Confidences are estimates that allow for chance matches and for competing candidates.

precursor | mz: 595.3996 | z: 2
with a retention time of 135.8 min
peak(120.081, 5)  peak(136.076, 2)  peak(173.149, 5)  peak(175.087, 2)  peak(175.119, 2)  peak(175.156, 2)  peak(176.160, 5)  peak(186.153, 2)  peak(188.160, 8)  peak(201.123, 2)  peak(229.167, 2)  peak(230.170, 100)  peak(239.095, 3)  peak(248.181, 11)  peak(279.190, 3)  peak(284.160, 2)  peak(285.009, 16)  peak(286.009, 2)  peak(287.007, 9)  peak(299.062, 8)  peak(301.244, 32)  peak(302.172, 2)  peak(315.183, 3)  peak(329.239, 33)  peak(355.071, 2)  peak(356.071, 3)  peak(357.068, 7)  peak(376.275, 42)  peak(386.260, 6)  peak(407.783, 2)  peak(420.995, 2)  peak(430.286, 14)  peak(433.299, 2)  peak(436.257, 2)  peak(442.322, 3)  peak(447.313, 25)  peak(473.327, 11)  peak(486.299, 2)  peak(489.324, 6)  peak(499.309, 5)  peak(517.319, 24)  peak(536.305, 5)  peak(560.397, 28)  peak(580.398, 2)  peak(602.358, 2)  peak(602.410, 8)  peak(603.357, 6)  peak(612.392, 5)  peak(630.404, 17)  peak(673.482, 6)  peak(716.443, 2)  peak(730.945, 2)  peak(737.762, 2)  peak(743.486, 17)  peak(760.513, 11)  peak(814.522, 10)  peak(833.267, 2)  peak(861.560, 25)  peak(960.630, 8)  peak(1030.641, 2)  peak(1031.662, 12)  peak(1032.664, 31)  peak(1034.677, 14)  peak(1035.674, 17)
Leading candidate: [TMT6plex]-VTSILAK[TMT6plex] 0.99
Mods: a TMT 6/10/11-plex tag on the N-terminus and a TMT 6/10/11-plex tag on K7
Formula: C49[13C]8H102N10[15N]2O14
Theoretical neutral mass: 1188.7848 Da
Precursor error: -0.1 ppm
Explained intensity: 64%
Backbone bonds with an ion: 6 of 6
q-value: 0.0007
Species: Homo sapiens
Order not shown by the fragments: none
Labelled peaks: y1 +K[TMT6plex] (376.275) | y2 +A (447.313) | y3 +L (560.397) | y4 +I (673.482) | y5 +S (760.513) | y6 +T (861.560) | b1 +[TMT6plex]-V (329.239) | b2 +T (430.286) | b3 +S (517.319) | b4 +I (630.404) | b5 +L (743.486) | b6 +A (814.522) | b3-H2O (499.309) | b4-H2O (612.392) | a1 (301.244) | a3 (489.324) | a4 (602.410) | internal SI (201.123) | internal TSI-H2O (284.160) | internal TSI (302.172) | cleaved tag (230.170)

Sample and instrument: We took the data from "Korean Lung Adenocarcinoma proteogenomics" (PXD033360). Sample origin: Homo sapiens. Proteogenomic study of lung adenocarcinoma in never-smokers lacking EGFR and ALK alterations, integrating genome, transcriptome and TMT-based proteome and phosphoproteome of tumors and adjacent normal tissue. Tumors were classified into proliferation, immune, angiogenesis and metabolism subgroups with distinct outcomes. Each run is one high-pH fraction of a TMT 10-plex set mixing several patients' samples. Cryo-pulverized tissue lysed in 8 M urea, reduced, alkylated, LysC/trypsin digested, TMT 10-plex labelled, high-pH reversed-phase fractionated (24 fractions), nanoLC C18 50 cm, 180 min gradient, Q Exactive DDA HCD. Experimental condition: material: lung tissue; clinical group: never-smoker lung adenocarcinoma without EGFR or ALK alteration; extract: tryptic peptides, high-pH reversed-phase fraction, global proteome; fraction: 3. Digestion of the proteins employed trypsin. Fragment spectra were generated by HCD and measured on Q Exactive.